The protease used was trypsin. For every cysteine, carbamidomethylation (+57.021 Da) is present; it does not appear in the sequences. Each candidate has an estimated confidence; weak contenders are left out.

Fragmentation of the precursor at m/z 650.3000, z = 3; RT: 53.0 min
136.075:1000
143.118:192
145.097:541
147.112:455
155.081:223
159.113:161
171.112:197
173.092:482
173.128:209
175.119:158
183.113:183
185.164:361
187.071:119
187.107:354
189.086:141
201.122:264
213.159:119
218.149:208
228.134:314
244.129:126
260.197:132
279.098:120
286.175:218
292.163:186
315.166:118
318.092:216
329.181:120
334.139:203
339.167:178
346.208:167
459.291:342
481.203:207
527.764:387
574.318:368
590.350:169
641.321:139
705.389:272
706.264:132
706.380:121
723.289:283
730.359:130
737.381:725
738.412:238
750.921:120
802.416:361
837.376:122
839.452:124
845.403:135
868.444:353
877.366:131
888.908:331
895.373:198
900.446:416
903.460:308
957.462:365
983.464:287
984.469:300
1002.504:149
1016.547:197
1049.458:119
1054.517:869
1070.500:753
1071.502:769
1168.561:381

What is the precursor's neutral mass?
Computed: 1947.878 Da. Method: (m/z − 1.00728) × 3.

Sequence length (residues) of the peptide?
Residues: 17.

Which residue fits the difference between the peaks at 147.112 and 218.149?
For a gap of 71.037, the match is alanine (A), with residue mass 71.037.

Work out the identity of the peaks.
147.112,y_1+ +K
218.149,y_2+ +A
346.208,y_3+ +Q
459.291,y_4+ +I
574.318,y_5+ +D
737.381,y_6+ +Y
900.446,y_7+ +Y
957.462,y_8+ +G
1054.517,y_9+ +P
527.764,y_9++
1168.561,y_10+ +N
730.359,y_12++ +YK
888.908,y_15++ +SDD
173.092,b_2+ +AT
895.373,b_8+
1049.458,b_10+ +PG
201.122,y_2-NH3+
329.181,y_3-NH3+
155.081,b_2-H2O+
877.366,b_8-H2O+
145.097,a_2+
189.086,TS internal
279.098,DY internal
292.163,YK internal
318.092,SDD internal
481.203,PGYY internal
136.075,imm. Y

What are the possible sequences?
1. ATSDDYKNPGYYDIQAK 0.99

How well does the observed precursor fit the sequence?
Since the calculated m/z is 650.3023, the error works out to -3.5 ppm.

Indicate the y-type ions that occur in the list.
y1, y2, y3, y4, y5, y6, y7, y8, y9, y10, y12 and y15.

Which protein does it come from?
Intelectin-1 (ITLN1, Q8WWA0, Homo sapiens), residues 129 to 145 (not unique: other genes encoding it, 1).